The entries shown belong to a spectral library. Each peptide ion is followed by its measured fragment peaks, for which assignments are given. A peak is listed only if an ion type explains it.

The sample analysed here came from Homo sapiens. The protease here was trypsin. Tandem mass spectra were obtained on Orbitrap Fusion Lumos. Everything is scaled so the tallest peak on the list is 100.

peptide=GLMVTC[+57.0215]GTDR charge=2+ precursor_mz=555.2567
(129.112,2) imm(R)
(143.117,21) a2
(171.112,10) b2
(173.128,3) VT-CO internal
(175.118,14) y1
(201.122,2) VT internal
(203.121,12) MV-CO internal
(231.115,7) MV internal
(302.152,22) b3
(355.151,4) y6++
(448.214,10) y4
(608.246,21) y5
(709.293,100) y6
(808.361,47) y7
(939.401,28) y8
Estimated confidence: 99%